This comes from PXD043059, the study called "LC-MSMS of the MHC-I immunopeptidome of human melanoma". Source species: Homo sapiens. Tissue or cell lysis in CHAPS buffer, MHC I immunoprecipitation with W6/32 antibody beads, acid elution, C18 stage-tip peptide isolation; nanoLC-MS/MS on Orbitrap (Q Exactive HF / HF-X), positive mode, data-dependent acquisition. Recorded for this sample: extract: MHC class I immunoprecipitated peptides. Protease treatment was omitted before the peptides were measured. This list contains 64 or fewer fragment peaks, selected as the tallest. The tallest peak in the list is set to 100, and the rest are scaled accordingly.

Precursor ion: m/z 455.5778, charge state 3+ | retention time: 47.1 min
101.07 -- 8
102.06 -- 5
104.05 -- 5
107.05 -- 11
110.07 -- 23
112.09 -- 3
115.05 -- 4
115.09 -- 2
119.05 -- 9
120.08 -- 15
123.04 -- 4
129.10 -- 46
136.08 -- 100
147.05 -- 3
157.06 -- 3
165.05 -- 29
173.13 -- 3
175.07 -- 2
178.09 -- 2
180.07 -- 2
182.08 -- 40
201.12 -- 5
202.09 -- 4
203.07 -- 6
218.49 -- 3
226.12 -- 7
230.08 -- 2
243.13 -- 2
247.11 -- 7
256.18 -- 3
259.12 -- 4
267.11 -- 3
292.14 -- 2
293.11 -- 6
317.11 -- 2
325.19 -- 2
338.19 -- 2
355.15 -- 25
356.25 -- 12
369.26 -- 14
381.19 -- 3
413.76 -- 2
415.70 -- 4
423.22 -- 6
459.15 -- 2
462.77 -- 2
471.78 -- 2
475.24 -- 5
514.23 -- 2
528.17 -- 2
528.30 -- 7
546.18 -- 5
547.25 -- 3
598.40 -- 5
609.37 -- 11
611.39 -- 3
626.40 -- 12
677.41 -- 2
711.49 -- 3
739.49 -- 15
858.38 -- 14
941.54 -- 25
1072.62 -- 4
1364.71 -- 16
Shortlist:
1. KVRELISDNQY, probability 0.99
Theoretical neutral mass: 1363.7096 Da
Mass error: +1.5 ppm
Matched intensity: 41%
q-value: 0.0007
Observed mass: 1363.712 Da
Labelled peaks:
182.08  y1 +Y
626.40  b5
739.49  b6 +I
413.76  b7²⁺ +S
941.54  b8 +D
528.30  b9²⁺ +N
293.11  y2-NH3
609.37  b5-NH3
711.49  a6
317.11  int. SDN
101.07  immonium Q
102.06  immonium E
112.09  immonium R-NH3
136.08  immonium Y